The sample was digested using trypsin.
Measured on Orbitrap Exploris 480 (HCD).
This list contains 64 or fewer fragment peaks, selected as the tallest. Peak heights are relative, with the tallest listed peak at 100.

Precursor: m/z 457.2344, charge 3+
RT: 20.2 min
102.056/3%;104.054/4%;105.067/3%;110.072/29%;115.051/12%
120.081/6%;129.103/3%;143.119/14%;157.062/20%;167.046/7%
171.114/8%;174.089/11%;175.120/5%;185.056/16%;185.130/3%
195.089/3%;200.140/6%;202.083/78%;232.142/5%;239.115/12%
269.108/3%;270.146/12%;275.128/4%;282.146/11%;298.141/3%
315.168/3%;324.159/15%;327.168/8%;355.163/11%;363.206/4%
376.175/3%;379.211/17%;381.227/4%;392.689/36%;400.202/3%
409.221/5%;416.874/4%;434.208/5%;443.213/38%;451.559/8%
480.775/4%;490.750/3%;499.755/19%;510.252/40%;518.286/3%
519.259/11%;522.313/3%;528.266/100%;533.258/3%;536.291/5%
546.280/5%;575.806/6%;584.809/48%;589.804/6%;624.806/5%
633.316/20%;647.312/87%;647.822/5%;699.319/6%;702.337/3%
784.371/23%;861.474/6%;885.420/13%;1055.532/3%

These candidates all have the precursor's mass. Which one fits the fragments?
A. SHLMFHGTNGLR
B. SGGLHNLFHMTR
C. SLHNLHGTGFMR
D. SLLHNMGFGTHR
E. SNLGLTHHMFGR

E
b and y ion matches: 1 for A, 6 for B, 2 for C, 1 for D and 16 for E.

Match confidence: firm, 99%
Peak labels: imm M at 104.054, imm H at 110.072, imm F at 120.081, int. LG-CO at 143.119, int. LG at 171.114, a2 at 174.089, y1 at 175.120, b2-NH3 at 185.056, b2 at 202.083, y2 at 232.142, int. TH at 239.115, int. HM at 269.108, int. HH at 275.128, b3-NH3 at 298.141, b3 at 315.168, y5++ at 324.159, b4-NH3 at 355.163, int. THH at 376.175, y3 at 379.211, y6++ at 392.689, int. GLTH at 409.221, y7-H2O++ at 434.208, y7++ at 443.213, prec-NH3+++ at 451.559, y8-H2O++ at 490.750, y8++ at 499.755, y4 at 510.252, y9-H2O++ at 519.259, y9++ at 528.266, y10-H2O++ at 575.806, y10++ at 584.809, y11-NH3++ at 633.316, y5 at 647.312, y6 at 784.371, y7 at 885.420, y9 at 1055.532